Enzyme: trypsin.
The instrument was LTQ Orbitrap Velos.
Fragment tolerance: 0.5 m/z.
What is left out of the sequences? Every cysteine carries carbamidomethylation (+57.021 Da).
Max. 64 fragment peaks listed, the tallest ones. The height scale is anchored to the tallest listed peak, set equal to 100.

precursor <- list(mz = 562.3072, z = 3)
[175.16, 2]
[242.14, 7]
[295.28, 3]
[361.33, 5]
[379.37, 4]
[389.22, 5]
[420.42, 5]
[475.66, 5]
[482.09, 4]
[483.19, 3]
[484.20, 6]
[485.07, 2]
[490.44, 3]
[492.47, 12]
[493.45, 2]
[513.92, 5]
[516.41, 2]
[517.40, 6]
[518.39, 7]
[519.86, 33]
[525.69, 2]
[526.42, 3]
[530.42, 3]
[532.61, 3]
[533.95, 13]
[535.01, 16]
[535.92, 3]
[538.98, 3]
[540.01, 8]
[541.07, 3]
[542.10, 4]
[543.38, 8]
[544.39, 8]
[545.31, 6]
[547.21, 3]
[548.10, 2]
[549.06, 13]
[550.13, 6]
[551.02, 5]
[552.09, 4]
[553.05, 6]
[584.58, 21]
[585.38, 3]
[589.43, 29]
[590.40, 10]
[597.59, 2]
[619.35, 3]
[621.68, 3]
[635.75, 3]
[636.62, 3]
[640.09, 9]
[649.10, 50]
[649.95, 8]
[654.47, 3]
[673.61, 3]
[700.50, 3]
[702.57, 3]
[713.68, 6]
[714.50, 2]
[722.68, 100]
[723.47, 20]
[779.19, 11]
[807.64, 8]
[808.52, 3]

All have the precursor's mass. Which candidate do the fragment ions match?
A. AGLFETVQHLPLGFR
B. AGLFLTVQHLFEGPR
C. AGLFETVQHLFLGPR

A - AGLFETVQHLPLGFR. Tally of matched b and y ions: 20 for A, 12 for B and 18 for C.

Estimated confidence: 99%
Fragment assignments:
722.68,y12^2
649.10,y11^2
519.86,y13^3
589.43,y5
584.58,y10^2
533.95,y9^2
549.06,b10^2
492.47,y4 or b9^2
779.19,y13^2
590.40,y5+i
640.09,y11-H2O^2
540.01,b10-H2O^2
807.64,y14^2
518.39,b5
242.14,b3
389.22,b4
379.37,y3
702.57,y6
619.35,b6
175.16,y1